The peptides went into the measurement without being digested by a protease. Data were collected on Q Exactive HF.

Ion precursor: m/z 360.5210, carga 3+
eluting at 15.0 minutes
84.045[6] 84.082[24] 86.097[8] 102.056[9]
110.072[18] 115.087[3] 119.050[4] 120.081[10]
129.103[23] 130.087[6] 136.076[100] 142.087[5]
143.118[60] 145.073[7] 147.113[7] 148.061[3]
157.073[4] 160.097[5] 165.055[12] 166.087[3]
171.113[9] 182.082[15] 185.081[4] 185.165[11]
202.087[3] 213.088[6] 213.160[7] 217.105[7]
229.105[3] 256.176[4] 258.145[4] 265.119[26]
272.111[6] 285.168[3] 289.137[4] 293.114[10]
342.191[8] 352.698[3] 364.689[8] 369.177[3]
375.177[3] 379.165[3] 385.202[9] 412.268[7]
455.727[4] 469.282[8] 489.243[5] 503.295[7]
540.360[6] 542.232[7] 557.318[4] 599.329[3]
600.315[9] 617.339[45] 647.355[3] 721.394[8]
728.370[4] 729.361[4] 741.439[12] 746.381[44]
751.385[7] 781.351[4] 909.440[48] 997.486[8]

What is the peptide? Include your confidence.
AVYENAREK
Assignment confidence: 99%

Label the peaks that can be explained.
84.045 is imm(E-H2O); 84.082 is imm(K-NH3); 102.056 is imm(E); 129.103 is y1-H2O; 130.087 is y1-NH3; 136.076 is imm(Y); 143.118 is a2; 147.113 is y1; 171.113 is b2; 258.145 is y2-H2O; 265.119 is YE-CO internal; 293.114 is YE internal; 342.191 is NAR internal; 364.689 is y6-H2O++; 503.295 is y4; 599.329 is y5-H2O; 600.315 is y5-NH3; 617.339 is y5; 728.370 is y6-H2O; 729.361 is y6-NH3; 746.381 is y6; 909.440 is y7

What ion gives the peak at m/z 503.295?
The annotation at m/z 503.295 is y4, which stands for the last 4 residues (AREK), charge 1+.

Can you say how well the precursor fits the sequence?
Calculation gives m/z 360.5209, hence an error of +0.4 ppm.

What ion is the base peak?
The m/z 136.076 peak is imm(Y), meaning the immonium ion of tyrosine.

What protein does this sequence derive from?
Integrator complex subunit 8 (INTS8, Q75QN2), residues 269 to 277.